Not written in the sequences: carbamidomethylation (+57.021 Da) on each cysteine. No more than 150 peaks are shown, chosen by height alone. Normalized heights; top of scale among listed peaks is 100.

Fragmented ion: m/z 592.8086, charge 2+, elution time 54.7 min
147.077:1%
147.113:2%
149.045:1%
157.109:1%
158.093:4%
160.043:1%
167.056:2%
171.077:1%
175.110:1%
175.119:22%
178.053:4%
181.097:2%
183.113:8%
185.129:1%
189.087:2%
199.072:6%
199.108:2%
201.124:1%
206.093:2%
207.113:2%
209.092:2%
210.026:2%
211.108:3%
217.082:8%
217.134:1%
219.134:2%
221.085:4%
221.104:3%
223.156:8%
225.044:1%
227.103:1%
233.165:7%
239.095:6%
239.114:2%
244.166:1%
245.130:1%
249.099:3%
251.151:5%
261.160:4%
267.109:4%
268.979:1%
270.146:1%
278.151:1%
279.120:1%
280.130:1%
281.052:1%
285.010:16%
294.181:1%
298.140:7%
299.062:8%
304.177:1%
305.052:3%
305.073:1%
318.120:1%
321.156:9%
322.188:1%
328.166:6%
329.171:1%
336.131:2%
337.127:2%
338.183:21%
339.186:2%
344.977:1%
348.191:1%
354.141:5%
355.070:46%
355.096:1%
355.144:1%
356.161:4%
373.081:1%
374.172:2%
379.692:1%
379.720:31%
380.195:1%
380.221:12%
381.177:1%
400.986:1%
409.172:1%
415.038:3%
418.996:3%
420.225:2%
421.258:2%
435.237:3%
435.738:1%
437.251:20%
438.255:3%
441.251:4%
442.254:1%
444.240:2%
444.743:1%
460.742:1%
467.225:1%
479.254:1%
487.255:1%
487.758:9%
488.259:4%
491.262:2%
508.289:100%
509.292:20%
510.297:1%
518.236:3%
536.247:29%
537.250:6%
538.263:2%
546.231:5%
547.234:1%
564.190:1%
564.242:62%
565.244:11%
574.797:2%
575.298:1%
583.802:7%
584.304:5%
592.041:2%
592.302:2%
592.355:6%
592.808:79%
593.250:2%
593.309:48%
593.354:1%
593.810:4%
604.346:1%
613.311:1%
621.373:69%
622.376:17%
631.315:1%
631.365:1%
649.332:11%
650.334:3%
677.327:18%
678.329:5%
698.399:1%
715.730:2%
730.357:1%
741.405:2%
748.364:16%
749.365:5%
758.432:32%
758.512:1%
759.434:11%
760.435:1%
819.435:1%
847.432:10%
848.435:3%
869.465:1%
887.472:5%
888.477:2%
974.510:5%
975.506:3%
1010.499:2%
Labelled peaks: 508.289 y4; 592.808 prec++; 621.373 y5; 564.242 b5; 593.309 prec++ isotope; 758.432 y6; 379.720 y6++; 536.247 a5; 175.119 y1; 338.183 y2; 509.292 y4 isotope; 437.251 y3; 677.327 b6; 622.376 y5 isotope; 748.364 b7; 380.221 y6++ isotope; 565.244 b5 isotope; 649.332 a6; 759.434 y6 isotope; 847.432 b8; 321.156 y2-NH3; 487.758 y8++; 183.113 a2; 217.082 int(SE); 223.156 int(HI-CO); 298.140 b3; 583.802 prec-H2O++; 537.250 a5 isotope; 199.072 int(SE-H2O); 974.510 y8; 584.304 prec-H2O++ isotope; 354.141 int(SEH); 749.365 b7 isotope; 251.151 int(HI); 546.231 b5-H2O; 887.472 y7; 678.329 b6 isotope; 158.093 y1-NH3; 593.810 prec++ 2nd isotope; 267.109 int(EH); 488.259 y8++ isotope; 435.237 y7-H2O++; 650.334 a6 isotope; 438.255 y3 isotope; 848.435 b8 isotope; 975.506 y8 isotope; 211.108 b2; 249.099 int(EH-H2O); 336.131 int(SEH-H2O); 888.477 y7 isotope; 339.186 y2 isotope; 420.225 y3-NH3; 189.087 int(SE-CO); 1010.499 b9; 741.405 y6-NH3; 491.262 y4-NH3; 239.114 int(EH-CO); 421.258 int(HIAV); 444.240 y7++; 604.346 y5-NH3; 322.188 int(HIA); 547.234 b5-H2O isotope; 409.172 b4-H2O; 435.738 y7-H2O++ isotope; 280.130 b3-H2O; 270.146 a3; 467.225 int(SEHI); 869.465 y7-H2O; 157.109 y1-H2O; 760.435 y6 2nd isotope; 444.743 y7++ isotope; 510.297 y4 2nd isotope; 819.435 a8; 185.129 int(IA); 380.195 int(EHI); 730.357 b7-H2O; 355.144 int(SEH) isotope
Plausible peptides:
- [Gln->pyro-Glu]-QVSEHIAVYR | 0.99
Calculated mass: 1183.5986 Da
Explained intensity: 80%
Bond coverage: 8 of 9
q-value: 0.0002
From protein: Selenoprotein P (Selenop, P70274)
Residues: 106-115
Species: Mus musculus
Stretches of unproven order: Q1-V2

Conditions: Sample: Mus musculus. Recorded for this sample: material: cerebrospinal fluid. The proteins were cleaved with trypsin. These are HCD spectra acquired on Q Exactive HF.